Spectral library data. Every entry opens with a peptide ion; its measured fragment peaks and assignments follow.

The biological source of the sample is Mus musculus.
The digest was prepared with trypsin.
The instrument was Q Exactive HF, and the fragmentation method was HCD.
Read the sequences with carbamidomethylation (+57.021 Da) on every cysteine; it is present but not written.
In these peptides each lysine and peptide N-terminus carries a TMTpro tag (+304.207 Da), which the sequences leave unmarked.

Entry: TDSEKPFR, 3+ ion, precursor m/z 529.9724
(158.093, 28) (y1-NH3)
(175.119, 100) (y1)
(210.025, 45)
(217.134, 38)
(230.170, 63)
(245.129, 25)
(305.161, 20) (y2-NH3)
(305.215, 72) (cleaved tag)
(323.225, 44)
(388.288, 66)
(402.214, 64) (y3-NH3)
(406.262, 20) (b1)
(419.240, 80) (y3)
(426.275, 44) (y4 2+)
(451.321, 21)
(521.289, 87) (b2)
(534.313, 82) (y6 2+)
(571.340, 21)
(585.337, 53) (b5 2+)
(608.323, 20) (b3)
(714.386, 36)
(716.393, 54)
(716.895, 65)
(737.364, 41) (b4)
(754.391, 30)
(898.353, 21)
(907.482, 32)
(910.491, 26)
(911.497, 44)
(913.500, 40)
(1249.602, 23)
(1258.634, 24)
(1260.641, 28)
(1261.639, 29)
(1265.627, 34)
(1267.627, 49)
(1273.647, 46)
(1275.656, 70)
(1277.665, 66)
(1279.663, 57)
Probability correct: 0.99

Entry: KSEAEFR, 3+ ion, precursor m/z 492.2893
(120.081, 22) (immonium F)
(158.092, 17) (y1-NH3)
(175.119, 44) (y1)
(190.098, 13)
(230.170, 11)
(233.180, 5)
(305.161, 15) (y2-NH3)
(305.214, 8) (cleaved tag)
(322.187, 100) (y2)
(323.225, 5)
(369.262, 4) (b1 2+)
(388.288, 5)
(463.302, 5)
(477.299, 16) (b3 2+)
(512.818, 13) (b4 2+)
(522.267, 23) (y4)
(563.342, 8)
(577.339, 12) (b5 2+)
(657.362, 8)
(657.862, 9)
(659.869, 9)
(660.370, 16)
(738.341, 10) (y6)
(997.546, 4)
(1090.570, 4)
(1137.554, 6)
(1143.576, 5)
(1145.580, 4)
(1146.585, 5)
(1147.592, 10)
(1148.593, 10)
(1152.579, 12)
(1154.579, 19)
(1158.600, 9)
(1160.602, 16)
(1162.604, 20)
(1164.616, 30)
(1166.615, 23)
(1183.577, 5)
(1192.607, 5)
Probability correct: 0.98

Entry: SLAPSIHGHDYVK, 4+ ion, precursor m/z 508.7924
(136.076, 34) (immonium Y)
(157.097, 7) (PS-CO internal)
(167.093, 5) (HG-CO internal)
(185.092, 5) (PS internal)
(195.088, 19) (HG internal)
(230.170, 11)
(251.103, 7)
(253.093, 10) (HD internal)
(305.214, 15) (cleaved tag)
(310.115, 14) (GHD internal)
(314.136, 11)
(320.172, 5)
(323.225, 7)
(364.252, 7) (a1)
(372.675, 16)
(374.236, 19)
(388.288, 5)
(391.242, 5)
(392.246, 88) (b1)
(447.174, 18) (HGHD internal)
(451.320, 100) (y1)
(477.336, 21) (a2)
(483.272, 5) (y5 2+)
(487.320, 20) (b2-H2O)
(504.328, 5)
(505.331, 89) (b2)
(548.373, 10) (a3)
(550.389, 37) (y2)
(576.368, 63) (b3)
(580.313, 9) (y7 2+)
(647.290, 5)
(660.355, 16) (b10 2+)
(713.452, 14) (y3)
(742.443, 6) (b5-H2O)
(744.343, 13)
(760.453, 10) (b5)
(828.479, 11) (y4)
(873.537, 8) (b6)
(965.537, 5) (y5)
(1022.562, 6) (y6)
Probability correct: 0.99

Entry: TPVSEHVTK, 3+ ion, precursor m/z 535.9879
(169.134, 5)
(209.140, 13) (HV-CO internal)
(212.799, 4)
(212.806, 7)
(217.082, 4) (SE internal)
(221.103, 7)
(230.170, 15)
(232.177, 4)
(237.135, 15) (HV internal)
(238.164, 5)
(249.098, 9) (EH-H2O internal)
(267.109, 8) (EH internal)
(284.160, 4) (PVS internal)
(305.214, 15) (cleaved tag)
(336.130, 5) (SEH-H2O internal)
(354.141, 10) (SEH internal)
(362.236, 11)
(378.267, 8) (a1)
(388.251, 11)
(406.262, 90) (b1)
(451.320, 33) (y1)
(464.265, 8)
(469.257, 4) (b6-H2O 2+)
(478.262, 18) (b6 2+)
(534.357, 6) (y2-H2O)
(550.262, 6) (PVSEH internal)
(551.365, 4)
(552.368, 100) (y2)
(574.388, 12) (a3)
(600.849, 4) (y8 2+)
(602.383, 35) (b3)
(633.427, 4) (y3-H2O)
(649.330, 5) (PVSEHV internal)
(651.436, 34) (y3)
(671.405, 15) (b4-H2O)
(689.416, 21) (b4)
(788.495, 6) (y4)
(790.463, 12) (a5)
(800.447, 16) (b5-H2O)
(818.458, 69) (b5)
Probability correct: 0.99

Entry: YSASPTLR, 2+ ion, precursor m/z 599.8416
(136.076, 7) (immonium Y)
(156.113, 7)
(158.093, 17) (y1-NH3)
(175.119, 58) (y1)
(181.097, 9)
(199.108, 8)
(230.170, 15)
(250.119, 7)
(271.176, 9) (y2-NH3)
(288.203, 8) (y2)
(294.182, 6)
(305.215, 12) (cleaved tag)
(323.225, 23)
(365.227, 12)
(380.711, 7)
(381.213, 83)
(382.210, 17)
(426.271, 9)
(440.283, 9) (a1)
(457.211, 7)
(468.278, 13) (b1)
(469.277, 21) (y4-NH3)
(486.304, 13) (y4)
(555.309, 11) (b2)
(605.296, 8)
(606.300, 10)
(626.347, 18) (b3)
(695.369, 12) (b4-H2O)
(713.379, 30) (b4)
(731.405, 11) (y7)
(911.481, 7) (b6)
(969.513, 12)
(1000.532, 7)
(1025.533, 8)
(1026.536, 22)
(1038.538, 16)
(1041.550, 14)
(1042.555, 28)
(1043.558, 54)
(1044.557, 100)
Probability correct: 0.99

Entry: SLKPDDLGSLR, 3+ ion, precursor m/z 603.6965
(158.093, 8) (y1-NH3)
(173.129, 4)
(175.119, 30) (y1)
(212.580, 10)
(212.586, 4)
(230.170, 18)
(233.180, 4)
(271.177, 4) (y2-NH3)
(305.215, 16) (cleaved tag)
(323.225, 18)
(328.114, 4) (PDD internal)
(365.227, 5)
(381.213, 21)
(388.288, 11)
(392.246, 9) (b1)
(432.257, 4) (y4)
(451.320, 9)
(457.211, 10)
(469.320, 11) (b3 2+)
(473.206, 4)
(481.793, 4)
(505.331, 4) (b2)
(527.330, 4) (y5-H2O)
(528.314, 5) (y5-NH3)
(545.341, 100) (y5)
(632.874, 11) (b6 2+)
(660.368, 37) (y6)
(782.514, 4)
(783.515, 7)
(818.968, 4)
(826.978, 7)
(827.482, 14)
(827.982, 16)
(872.448, 19) (y8)
(1482.815, 9)
(1488.794, 5)
(1494.818, 4)
(1496.827, 4)
(1498.835, 11)
(1500.836, 21)
Probability correct: 0.99